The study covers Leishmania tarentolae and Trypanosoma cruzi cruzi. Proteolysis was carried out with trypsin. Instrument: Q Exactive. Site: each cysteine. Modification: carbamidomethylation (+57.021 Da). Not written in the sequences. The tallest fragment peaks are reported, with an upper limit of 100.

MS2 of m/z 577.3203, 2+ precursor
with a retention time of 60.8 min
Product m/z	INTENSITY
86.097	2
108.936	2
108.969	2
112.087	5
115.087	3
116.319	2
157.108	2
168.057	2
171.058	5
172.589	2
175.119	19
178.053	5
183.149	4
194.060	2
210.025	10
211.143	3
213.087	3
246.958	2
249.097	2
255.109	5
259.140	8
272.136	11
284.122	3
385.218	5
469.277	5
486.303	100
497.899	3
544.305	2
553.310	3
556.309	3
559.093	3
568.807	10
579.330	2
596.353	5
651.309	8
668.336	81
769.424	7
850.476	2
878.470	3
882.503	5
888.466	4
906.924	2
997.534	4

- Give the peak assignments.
  175.119  y(1)
486.303  y(4)
769.424  y(7)
882.503  y(8)
997.534  y(9)
272.136  b(2)
385.218  b(3)
553.310  b(5)
668.336  b(6)
878.470  b(8)
157.108  y(1)-H2O
259.140  y(2)-NH3
469.277  y(4)-NH3
255.109  b(2)-NH3
651.309  b(6)-NH3
850.476  a(8)
568.807  precursor-NH3^2
183.149  LP-CO internal
211.143  LP internal
213.087  DP internal
284.122  PAD internal
86.097  imm(L/I)
112.087  imm(R-NH3)

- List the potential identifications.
  RDLPADPITR
How sure: 99%

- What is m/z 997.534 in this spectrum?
  The annotation at m/z 997.534 is y(9), which stands for the last 9 residues (DLPADPITR), charge 1+.

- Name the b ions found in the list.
  b2, b3, b5, b6 and b8.

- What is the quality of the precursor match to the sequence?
  Computed m/z 577.3198, giving +0.8 ppm error.